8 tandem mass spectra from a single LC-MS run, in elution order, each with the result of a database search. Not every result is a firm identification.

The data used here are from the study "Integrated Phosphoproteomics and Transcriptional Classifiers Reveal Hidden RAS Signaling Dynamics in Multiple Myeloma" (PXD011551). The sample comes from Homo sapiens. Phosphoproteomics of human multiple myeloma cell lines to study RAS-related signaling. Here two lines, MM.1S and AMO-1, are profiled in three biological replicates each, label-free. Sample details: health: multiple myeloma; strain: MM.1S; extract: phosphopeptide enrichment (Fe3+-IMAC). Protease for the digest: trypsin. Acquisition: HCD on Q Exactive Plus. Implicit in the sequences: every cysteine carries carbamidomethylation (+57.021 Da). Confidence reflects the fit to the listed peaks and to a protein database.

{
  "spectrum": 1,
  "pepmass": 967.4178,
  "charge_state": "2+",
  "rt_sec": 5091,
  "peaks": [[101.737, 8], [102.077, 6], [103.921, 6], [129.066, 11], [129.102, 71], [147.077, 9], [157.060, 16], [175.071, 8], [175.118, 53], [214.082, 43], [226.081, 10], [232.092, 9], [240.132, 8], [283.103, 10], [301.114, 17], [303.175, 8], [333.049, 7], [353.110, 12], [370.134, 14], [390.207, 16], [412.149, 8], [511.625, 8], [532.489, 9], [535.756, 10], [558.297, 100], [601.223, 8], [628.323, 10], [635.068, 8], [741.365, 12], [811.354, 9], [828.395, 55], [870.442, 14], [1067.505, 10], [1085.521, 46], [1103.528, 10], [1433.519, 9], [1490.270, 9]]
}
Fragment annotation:
175.118	y1 +R
303.175	y2 +Q
390.207	y3 +S
558.297	y5 +PA
175.071	b2 +SS
232.092	b3 +G
741.365	y7-H3PO4
828.395	y8-H3PO4
1085.521	y11-H3PO4
628.323	y13-H3PO4++
157.060	b2-H2O
214.082	b3-H2O
301.114	b4-H2O
147.077	a2
Leading candidate: SSGSSSSGLGTVSNS[Phospho]PASQR via the M+1 peak
Match confidence: fairly confident
Calculated monoisotopic mass: 1931.8222 Da; From protein: Histone lysine demethylase PHF8 (PHF8, Q9UPP1); Organism: Homo sapiens; Order not fixed by the main ion series: S4-S15, P16-A17

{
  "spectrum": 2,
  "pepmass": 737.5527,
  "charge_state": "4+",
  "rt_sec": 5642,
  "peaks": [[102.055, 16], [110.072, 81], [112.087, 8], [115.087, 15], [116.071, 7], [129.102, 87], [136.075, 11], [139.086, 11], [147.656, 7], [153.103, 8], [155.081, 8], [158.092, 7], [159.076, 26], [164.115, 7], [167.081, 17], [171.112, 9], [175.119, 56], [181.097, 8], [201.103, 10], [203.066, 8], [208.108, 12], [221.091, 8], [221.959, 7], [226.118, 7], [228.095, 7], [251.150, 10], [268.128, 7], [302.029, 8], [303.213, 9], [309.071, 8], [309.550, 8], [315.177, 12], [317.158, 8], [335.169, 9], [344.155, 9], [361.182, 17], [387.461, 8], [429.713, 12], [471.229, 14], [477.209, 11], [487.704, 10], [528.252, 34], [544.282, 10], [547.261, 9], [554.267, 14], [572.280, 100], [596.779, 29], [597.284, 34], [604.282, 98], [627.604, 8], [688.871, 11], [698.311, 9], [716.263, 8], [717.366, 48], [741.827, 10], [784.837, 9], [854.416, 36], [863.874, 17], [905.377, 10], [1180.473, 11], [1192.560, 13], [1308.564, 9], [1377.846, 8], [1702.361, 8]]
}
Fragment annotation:
175.119	y1 +R
361.182	y3 +GE
181.097	y3++
547.261	y4 +W
604.282	y5 +G
717.366	y6 +I
854.416	y7 +H
1192.560	y11
596.779	y11++
784.837	y15++
863.874	y17++ +GT
159.076	b2 +SA
315.177	b3 +R
158.092	b3++
344.155	y3-NH3
471.229	b5-H2O
572.280	b6-H3PO4
335.169	b7-H3PO4++
171.112	int IG
203.066	int SD
251.150	int HI
102.055	imm. E
110.072	imm. H
112.087	imm. R-NH3
597.284	y11++ iso1
Leading candidate: SARSST[Phospho]PSS[Phospho]PTGTSSSDSGGHHIGWGER via the M+2 peak
Match confidence: doubtful
Lower-ranked matches: SARSS[Phospho]TPSS[Phospho]PTGTSSSDSGGHHIGWGER via the M+2 peak (doubtful); SARS[Phospho]STPSS[Phospho]PTGTSSSDSGGHHIGWGER via the M+2 peak (doubtful)

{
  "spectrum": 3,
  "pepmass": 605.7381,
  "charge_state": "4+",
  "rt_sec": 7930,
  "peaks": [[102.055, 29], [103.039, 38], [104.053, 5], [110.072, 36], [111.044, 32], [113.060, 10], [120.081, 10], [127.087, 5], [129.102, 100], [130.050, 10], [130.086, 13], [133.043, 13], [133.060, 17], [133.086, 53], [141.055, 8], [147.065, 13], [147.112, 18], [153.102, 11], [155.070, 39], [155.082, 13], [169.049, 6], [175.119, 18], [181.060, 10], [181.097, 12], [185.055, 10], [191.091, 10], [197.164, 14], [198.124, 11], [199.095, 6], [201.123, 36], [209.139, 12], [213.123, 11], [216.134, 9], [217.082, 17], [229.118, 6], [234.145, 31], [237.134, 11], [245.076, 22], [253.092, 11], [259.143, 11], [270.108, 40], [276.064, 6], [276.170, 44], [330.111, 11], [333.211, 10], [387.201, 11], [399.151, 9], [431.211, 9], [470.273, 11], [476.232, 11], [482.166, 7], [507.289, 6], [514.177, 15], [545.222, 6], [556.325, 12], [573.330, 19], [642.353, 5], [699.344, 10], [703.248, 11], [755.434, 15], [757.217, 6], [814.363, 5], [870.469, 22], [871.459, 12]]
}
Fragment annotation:
147.112	y1 +K
234.145	y2 +S
333.211	y3 +V
470.273	y4 +H
699.344	y6 +ND
814.363	y7 +D
545.222	y9++ +DC
276.170	b2 +KF
703.248	b5 +S[Phospho]ME
129.102	y1-H2O
130.086	y1-NH3
216.134	y2-H2O
259.143	b2-NH3
476.232	b4-H3PO4
270.108	int PGD
399.151	int EPGD
482.166	int DNDH
514.177	int PGDED
102.055	imm. E
104.053	imm. M
110.072	imm. H
120.081	imm. F
133.043	imm. C(cam)
Leading candidate: KFS[Phospho]MEPGDEDLDCDNDHVSK via the M+2 peak
Match confidence: confident
Calculated monoisotopic mass: 2416.9189 Da; From protein: Transcription cofactor vestigial-like protein 4 (VGLL4, Q14135); Organism: Homo sapiens; Order not fixed by the main ion series: K1-F2, S3-E5, P6-L11, D12-C13, N15-D16

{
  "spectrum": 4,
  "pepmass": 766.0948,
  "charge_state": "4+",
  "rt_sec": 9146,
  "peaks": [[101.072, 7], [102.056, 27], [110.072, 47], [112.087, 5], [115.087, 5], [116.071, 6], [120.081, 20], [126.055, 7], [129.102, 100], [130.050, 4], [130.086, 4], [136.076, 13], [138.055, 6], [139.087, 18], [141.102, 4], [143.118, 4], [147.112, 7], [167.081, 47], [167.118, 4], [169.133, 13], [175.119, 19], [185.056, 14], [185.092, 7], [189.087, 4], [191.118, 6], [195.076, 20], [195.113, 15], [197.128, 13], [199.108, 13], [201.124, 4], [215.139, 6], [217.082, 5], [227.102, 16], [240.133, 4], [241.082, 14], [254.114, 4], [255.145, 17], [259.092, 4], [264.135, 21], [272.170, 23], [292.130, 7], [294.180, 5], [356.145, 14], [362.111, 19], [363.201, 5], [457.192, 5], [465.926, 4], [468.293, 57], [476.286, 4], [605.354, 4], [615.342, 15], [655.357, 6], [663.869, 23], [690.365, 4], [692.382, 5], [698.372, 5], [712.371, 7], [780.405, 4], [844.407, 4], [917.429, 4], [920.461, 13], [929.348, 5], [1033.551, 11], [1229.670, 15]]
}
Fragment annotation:
175.119	y1 +R
272.170	y2 +P
468.293	y4 +PV
605.354	y5 +H
692.382	y6 +S
920.461	y8 +NN
1033.551	y9 +L
1229.670	y11 +PV
615.342	y11++
663.869	y12++ +P
844.407	y15++ +PPS[Phospho]
255.145	y2-NH3
655.357	y12-NH3++
698.372	y13-H3PO4++
191.118	a2
294.180	int PPV
356.145	int PEE
362.111	int PPS[Phospho]
457.192	int PEET
102.056	imm. E
110.072	imm. H
112.087	imm. R-NH3
120.081	imm. F
Leading candidate: AFKPEETS[Phospho]SNSDPPS[Phospho]PPVLNNSHPVPR via the M+1 peak
Match confidence: doubtful
Lower-ranked matches: AFKPEETSS[Phospho]NSDPPS[Phospho]PPVLNNSHPVPR via the M+1 peak (doubtful); AFKPEETSSNS[Phospho]DPPS[Phospho]PPVLNNSHPVPR via the M+1 peak (doubtful); AFKPEET[Phospho]SSNSDPPS[Phospho]PPVLNNSHPVPR via the M+1 peak (doubtful)
From protein: Zinc finger C3H1 domain-containing protein (ZFC3H1, O60293); Organism: Homo sapiens

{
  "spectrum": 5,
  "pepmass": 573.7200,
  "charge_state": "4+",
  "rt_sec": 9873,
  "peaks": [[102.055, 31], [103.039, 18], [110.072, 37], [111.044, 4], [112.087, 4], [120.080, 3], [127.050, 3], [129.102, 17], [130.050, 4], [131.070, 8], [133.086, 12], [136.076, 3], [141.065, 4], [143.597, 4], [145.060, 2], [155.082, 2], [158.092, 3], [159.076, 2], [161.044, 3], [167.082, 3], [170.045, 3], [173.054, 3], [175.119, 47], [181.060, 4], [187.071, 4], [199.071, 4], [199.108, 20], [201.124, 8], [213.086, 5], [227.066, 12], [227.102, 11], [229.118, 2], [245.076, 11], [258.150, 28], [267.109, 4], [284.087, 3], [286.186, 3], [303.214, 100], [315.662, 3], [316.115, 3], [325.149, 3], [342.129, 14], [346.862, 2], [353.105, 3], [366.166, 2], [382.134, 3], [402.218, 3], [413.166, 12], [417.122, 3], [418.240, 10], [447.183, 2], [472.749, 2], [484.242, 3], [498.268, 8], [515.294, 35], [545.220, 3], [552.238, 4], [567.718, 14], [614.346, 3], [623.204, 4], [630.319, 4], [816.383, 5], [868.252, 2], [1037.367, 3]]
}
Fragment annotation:
175.119	y1 +R
303.214	y2 +K
418.240	y3 +D
515.294	y4 +P
258.150	y4++
630.319	y5 +D
315.662	y5++
816.383	y7 +GE
227.102	b2 +PE
342.129	b3 +D
413.166	b4 +A
325.149	b6++ +VH
447.183	b8++ +ED
158.092	y1-NH3
286.186	y2-NH3
143.597	y2-NH3++
498.268	y4-NH3
567.718	b11-H3PO4++
199.108	a2
145.060	int GD-CO
159.076	int DA-CO
173.054	int GD
187.071	int DA
213.086	int DP
227.066	int ED-H2O
245.076	int ED
267.109	int HE
316.115	int EDA
382.134	int HED
417.122	int GDED
102.055	imm. E
110.072	imm. H
112.087	imm. R-NH3
Leading candidate: PEDAVHEDS[Phospho]GDEDGEDPDKR
Match confidence: confident
Calculated monoisotopic mass: 2290.8499 Da; Precursor mass error: +0.4 ppm; From protein: Histone deacetylase 2 (HDAC2, Q92769); Organism: Homo sapiens; Peptide ends: one end was not made by the enzyme; Order not fixed by the main ion series: P1-E2, V5-H6, E7-D8, S9-D13, G14-E15

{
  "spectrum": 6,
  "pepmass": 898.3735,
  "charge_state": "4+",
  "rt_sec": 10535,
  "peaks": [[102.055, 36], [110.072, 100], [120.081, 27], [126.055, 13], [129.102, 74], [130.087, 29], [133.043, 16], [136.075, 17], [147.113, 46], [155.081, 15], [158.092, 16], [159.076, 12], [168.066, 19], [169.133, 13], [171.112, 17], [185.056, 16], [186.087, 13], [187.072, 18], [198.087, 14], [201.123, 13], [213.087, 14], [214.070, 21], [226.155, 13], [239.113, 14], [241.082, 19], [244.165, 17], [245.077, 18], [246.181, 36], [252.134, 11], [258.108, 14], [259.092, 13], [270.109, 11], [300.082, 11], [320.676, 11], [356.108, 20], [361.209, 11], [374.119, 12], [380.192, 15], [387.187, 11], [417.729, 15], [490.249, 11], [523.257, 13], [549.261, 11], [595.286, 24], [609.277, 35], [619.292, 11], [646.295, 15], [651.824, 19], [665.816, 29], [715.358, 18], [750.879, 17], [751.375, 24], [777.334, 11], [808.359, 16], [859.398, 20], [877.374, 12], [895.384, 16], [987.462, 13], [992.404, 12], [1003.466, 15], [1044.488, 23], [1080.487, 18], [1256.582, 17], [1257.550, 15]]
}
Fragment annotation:
147.113	y1 +K
646.295	y5
777.334	y6 +M
987.462	y8 +PL
1044.488	y9 +G
387.187	y10+++ +D
1256.582	y11 +P
380.192	b3 +IEH
859.398	b8
129.102	y1-H2O
130.087	y1-NH3
1257.550	b12-H3PO4
258.108	int GEA
270.109	int PDG
102.055	imm. E
110.072	imm. H
133.043	imm. C(cam)
136.075	imm. Y
Leading candidate: IEHTYTGGVDS[Phospho]DLGEAMSDCDPDGPLMCHTTK via the M+1 peak
Match confidence: tentative
Lower-ranked matches: IEHTYTGGVDSDLGEAMS[Phospho]DCDPDGPLMCHTTK via the M+1 peak (doubtful); IEHTY[Phospho]TGGVDSDLGEAMSDCDPDGPLMCHTTK via the M+1 peak (doubtful); IEHT[Phospho]YTGGVDSDLGEAMSDCDPDGPLMCHTTK via the M+1 peak (doubtful)

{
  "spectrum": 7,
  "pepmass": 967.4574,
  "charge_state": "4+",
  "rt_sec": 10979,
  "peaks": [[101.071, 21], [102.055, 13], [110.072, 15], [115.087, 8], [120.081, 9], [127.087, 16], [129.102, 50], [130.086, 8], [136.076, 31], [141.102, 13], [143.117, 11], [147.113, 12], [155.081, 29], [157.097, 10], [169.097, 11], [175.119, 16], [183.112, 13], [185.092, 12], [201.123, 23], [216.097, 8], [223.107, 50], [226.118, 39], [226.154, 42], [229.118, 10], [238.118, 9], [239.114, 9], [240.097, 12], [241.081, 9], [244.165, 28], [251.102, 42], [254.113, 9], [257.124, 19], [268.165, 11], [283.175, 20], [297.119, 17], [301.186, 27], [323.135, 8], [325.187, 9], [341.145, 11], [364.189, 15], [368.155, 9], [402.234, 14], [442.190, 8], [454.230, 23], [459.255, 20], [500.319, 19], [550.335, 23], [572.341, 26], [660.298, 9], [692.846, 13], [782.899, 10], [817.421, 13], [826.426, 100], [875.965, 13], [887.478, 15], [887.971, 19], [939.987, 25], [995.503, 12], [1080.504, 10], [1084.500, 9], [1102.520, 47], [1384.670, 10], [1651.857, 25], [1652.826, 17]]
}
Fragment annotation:
147.113	y1 +K
244.165	y2 +P
301.186	y3 +G
402.234	y4 +T
459.255	y5 +G
572.341	y6 +L
1102.520	y11
1384.670	y14 +GPK
692.846	y14++
1651.857	y17 +PGL
826.426	y17++
875.965	y18++ +V
939.987	y20++ +GA
251.102	b2 +SY
364.189	b3 +L
129.102	y1-H2O
130.086	y1-NH3
226.154	y2-H2O
283.175	y3-H2O
1084.500	y11-H2O
817.421	y17-H2O++
995.503	y21-NH3++
223.107	a2
127.087	int PG-CO
141.102	int AP-CO
155.081	int PG
157.097	int PS-CO
169.097	int AP
183.112	int LS-H2O
185.092	int PS
201.123	int LS
216.097	int SQ
226.118	int PAG
229.118	int LD
257.124	int QQ
268.165	int AVP
325.187	int GAVP
454.230	int PAGLD
550.335	int PGLGPK
101.071	imm. Q
136.076	imm. Y
Leading candidate: SYLSSSAPSSS[Phospho]PAGLDGSQQGAVPGLGPKPGCTDLGTGPK via the M+1 peak
Match confidence: doubtful
Lower-ranked matches: SYLSSS[Phospho]APSSSPAGLDGSQQGAVPGLGPKPGCTDLGTGPK via the M+1 peak (doubtful); SYLSSSAPS[Phospho]SSPAGLDGSQQGAVPGLGPKPGCTDLGTGPK via the M+1 peak (doubtful); SYLSS[Phospho]SAPSSSPAGLDGSQQGAVPGLGPKPGCTDLGTGPK via the M+1 peak (doubtful)

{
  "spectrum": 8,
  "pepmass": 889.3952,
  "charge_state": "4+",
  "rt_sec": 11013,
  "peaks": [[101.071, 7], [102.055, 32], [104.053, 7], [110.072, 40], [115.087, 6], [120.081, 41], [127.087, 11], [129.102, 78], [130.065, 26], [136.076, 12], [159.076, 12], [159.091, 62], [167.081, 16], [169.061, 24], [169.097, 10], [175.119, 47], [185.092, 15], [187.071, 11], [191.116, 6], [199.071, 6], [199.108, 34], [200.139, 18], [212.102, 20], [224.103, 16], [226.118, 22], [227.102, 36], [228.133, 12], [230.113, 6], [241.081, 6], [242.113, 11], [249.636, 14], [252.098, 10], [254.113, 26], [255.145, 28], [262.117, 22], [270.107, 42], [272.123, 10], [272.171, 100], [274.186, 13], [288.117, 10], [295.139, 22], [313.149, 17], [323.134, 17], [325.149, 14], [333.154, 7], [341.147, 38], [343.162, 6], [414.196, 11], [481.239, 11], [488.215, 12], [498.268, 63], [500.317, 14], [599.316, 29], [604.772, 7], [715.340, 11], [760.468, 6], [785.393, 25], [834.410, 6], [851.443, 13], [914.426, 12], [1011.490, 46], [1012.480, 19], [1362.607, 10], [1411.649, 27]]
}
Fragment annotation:
175.119	y1 +R
272.171	y2 +P
498.268	y4 +PE
249.636	y4++
599.316	y5 +T
785.393	y6 +W
914.426	y7 +E
1011.490	y8 +P
1411.649	y12
834.410	y14++ +KQ
187.071	b2 +EG
288.117	b3 +T
255.145	y2-NH3
481.239	y4-NH3
169.061	b2-H2O
270.107	b3-H2O
341.147	b4-H2O
488.215	b5-H2O
715.340	b7-H2O
102.055	a1
159.076	a2
167.081	int PS-H2O
185.092	int PS
199.108	int TP
200.139	int NI-CO
212.102	int PN
226.118	int QP
227.102	int EP
228.133	int NI
230.113	int GTA
254.113	int PSS-H2O
262.117	int FN
272.123	int PSS
295.139	int QPS-H2O
313.149	int QPS
333.154	int AFN
101.071	imm. Q
120.081	imm. F
159.091	imm. W
Leading candidate: EGTAFNISSWDKN[Deamidated]GS[Phospho]PNKQPSSEPEWTPEPR via the M+1 peak
Match confidence: leaning
Lower-ranked matches: EGTAFNISSWDKNGS[Phospho]PN[Deamidated]KQPSSEPEWTPEPR via the M+1 peak (doubtful)
From protein: Protein PRRC2B (PRRC2B, Q5JSZ5); Organism: Homo sapiens